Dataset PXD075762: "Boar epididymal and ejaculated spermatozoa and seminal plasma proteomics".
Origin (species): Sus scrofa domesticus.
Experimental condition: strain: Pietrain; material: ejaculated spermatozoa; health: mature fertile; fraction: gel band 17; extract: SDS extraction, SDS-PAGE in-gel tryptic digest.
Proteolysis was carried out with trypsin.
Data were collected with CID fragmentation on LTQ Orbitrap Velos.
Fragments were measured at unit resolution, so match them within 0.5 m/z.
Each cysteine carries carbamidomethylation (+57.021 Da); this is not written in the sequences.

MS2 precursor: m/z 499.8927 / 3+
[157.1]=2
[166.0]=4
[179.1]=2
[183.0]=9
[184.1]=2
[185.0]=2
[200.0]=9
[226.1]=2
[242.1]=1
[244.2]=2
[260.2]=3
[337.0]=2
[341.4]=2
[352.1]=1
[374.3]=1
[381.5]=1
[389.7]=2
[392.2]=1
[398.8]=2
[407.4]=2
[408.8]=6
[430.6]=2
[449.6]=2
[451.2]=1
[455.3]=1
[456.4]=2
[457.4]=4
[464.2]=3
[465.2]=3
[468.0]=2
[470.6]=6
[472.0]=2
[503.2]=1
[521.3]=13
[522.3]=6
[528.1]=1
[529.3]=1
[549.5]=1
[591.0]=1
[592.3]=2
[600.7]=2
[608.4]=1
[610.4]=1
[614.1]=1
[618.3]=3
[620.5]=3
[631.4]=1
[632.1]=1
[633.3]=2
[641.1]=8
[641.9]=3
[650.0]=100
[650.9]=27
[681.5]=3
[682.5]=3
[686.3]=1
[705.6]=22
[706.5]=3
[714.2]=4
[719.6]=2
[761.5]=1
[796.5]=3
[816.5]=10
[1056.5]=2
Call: AQN(deam)KGSDDCGGFLK
Match probability: 0.95
Chemical formula: C61H96N18O24S; Calculated mass: 1496.6566 Da; Error: -0.2 ppm; Backbone bonds with an ion: 7 of 13; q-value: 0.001
Fragment annotation:
183.0 → b2-17
200.0 → b2
260.2 → y2
456.4 → y8(2+)
464.2 → y4
521.3 → y5
522.3 → y5+i
650.0 → y12(2+)
681.5 → y6
796.5 → y7